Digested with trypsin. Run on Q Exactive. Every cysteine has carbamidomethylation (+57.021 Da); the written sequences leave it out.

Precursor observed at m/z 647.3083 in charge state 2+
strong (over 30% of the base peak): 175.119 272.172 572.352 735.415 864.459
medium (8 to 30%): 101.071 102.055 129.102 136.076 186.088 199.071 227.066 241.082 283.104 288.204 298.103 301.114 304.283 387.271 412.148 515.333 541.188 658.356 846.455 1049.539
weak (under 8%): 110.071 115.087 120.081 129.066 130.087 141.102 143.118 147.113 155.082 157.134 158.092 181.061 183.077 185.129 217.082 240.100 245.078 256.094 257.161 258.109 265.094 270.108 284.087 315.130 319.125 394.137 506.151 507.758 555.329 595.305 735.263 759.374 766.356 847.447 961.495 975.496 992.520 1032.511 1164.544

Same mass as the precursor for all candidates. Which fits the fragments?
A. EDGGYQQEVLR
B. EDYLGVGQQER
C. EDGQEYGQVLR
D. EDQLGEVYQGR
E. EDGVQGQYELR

C, peptide EDGQEYGQVLR.

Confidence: very high
Annotated peaks: 175.12 y1+, 288.20 y2+, 387.27 y3+, 515.33 y4+, 572.35 y5+, 735.42 y6+, 864.46 y7+, 992.52 y8+, 1049.54 y9+, 245.08 b2+, 158.09 y1-NH3+, 555.33 y5-NH3+, 846.46 y7-H2O+, 975.50 y8-NH3+, 1032.51 y9-NH3+, 227.07 b2-H2O+, 284.09 b3-H2O+, 412.15 b4-H2O+, 541.19 b5-H2O+, 102.06 a1+, 217.08 a2+, 186.09 internal-GQ, 240.10 internal-QE-H2O, 258.11 internal-QE, 301.11 internal-DGQ, 315.13 internal-GQE, 101.07 Imm-Q, 136.08 Imm-Y